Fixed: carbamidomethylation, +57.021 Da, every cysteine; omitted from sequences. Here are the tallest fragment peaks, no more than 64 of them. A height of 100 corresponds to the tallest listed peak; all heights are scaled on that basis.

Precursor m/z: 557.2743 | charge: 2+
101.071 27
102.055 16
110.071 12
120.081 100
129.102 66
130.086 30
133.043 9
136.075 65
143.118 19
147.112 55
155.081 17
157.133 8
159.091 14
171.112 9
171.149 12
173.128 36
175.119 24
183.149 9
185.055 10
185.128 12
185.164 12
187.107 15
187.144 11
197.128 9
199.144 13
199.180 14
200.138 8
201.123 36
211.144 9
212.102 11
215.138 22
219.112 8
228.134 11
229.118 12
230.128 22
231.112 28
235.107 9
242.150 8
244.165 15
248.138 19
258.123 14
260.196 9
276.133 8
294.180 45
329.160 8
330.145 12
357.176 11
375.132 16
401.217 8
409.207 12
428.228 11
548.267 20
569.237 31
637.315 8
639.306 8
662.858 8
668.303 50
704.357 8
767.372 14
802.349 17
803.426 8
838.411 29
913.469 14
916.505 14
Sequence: QFAVVCDFK (99%)
Precursor error: +1.4 ppm
Intensity explained: 53%
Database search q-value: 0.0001
Neutral mass: 1112.534 Da
Stretches of unproven order: Q1-F2
Fragment assignments:
- 120.081: imm. F
- 129.102: y1-H2O
- 147.112: y1
- 668.303: y5
- 294.180: y2
- 569.237: y4
- 130.086: y1-NH3
- 838.411: y7
- 101.071: a1
- 548.267: precursor-H2O++
- 248.138: a2
- 143.118: internal AV-CO
- 802.349: b7-H2O
- 375.132: internal VCD
- 767.372: y6
- 258.123: b2-H2O
- 199.144: internal VV
- 409.207: y3
- 171.149: internal VV-CO
- 330.145: b3-NH3
- 428.228: b4-H2O
- 133.043: imm. C(cam)
- 171.112: internal AV
- 329.160: b3-H2O
- 219.112: internal FA
- 276.133: b2

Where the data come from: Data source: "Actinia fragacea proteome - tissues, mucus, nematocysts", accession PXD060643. Sample species: Actinia fragacea. Sample details: material: nematocysts; extract: SDT buffer protein extract, trypsin digest. Proteins were cut into peptides with trypsin. Measurements were performed with Q Exactive HF as the instrument.